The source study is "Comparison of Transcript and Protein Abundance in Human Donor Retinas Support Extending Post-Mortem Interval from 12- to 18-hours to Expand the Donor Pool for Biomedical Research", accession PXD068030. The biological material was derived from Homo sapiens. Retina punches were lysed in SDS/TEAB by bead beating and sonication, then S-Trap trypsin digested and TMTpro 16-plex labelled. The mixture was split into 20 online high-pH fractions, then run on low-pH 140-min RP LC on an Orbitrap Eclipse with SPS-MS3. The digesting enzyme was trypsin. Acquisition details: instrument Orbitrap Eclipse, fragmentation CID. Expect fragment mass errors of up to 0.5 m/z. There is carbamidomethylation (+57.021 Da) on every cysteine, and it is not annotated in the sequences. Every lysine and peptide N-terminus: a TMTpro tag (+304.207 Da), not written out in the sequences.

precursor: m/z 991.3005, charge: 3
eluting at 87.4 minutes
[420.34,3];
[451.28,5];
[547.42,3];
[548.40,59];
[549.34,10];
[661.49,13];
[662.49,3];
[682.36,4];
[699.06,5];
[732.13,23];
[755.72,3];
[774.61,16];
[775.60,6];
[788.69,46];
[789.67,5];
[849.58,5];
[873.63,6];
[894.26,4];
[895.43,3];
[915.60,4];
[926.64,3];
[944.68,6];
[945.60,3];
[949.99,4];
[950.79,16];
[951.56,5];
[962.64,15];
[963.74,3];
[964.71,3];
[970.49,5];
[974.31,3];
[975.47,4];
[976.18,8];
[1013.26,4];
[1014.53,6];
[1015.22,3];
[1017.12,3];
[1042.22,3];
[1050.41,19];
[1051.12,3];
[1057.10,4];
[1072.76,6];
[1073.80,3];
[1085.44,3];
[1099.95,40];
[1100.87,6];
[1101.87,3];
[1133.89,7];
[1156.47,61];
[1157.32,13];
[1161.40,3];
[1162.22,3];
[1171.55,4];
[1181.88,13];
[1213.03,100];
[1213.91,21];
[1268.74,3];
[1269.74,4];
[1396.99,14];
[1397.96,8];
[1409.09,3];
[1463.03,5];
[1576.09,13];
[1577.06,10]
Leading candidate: KVTIAQGGVLPNIQAVLLPK
Confidence in the match: almost certain, 99%
Other candidates: none
Modifications: only the fixed ones | Share of listed intensity explained: 72% | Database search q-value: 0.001 | Precursor neutral mass: 2970.880 Da | Specificity: one end was not made by the enzyme | Residues the ladder does not order: K1-V9, P11-N12
What each peak is: {"y1+": 451.28, "y2+": 548.40, "y3+": 661.49, "y4+": 774.61, "y5+": 873.63, "y6+": 944.68, "y7+": 1072.76, "y10+": 1396.99, "y10++": 699.06, "y11++": 755.72, "b9+": 1463.03, "b9++": 732.13, "b10+": 1576.09, "b10++": 788.69, "b12++": 894.26, "b13++": 950.79, "b15++": 1050.41, "b16++": 1099.95, "b17++": 1156.47, "b18++": 1213.03, "y2+ 13C": 549.34, "y3+ 13C": 662.49, "y4+ 13C": 775.60, "y6+ 13C": 945.60, "y7+ 13C": 1073.80, "y10+ 13C": 1397.96, "b10+ 13C": 1577.06}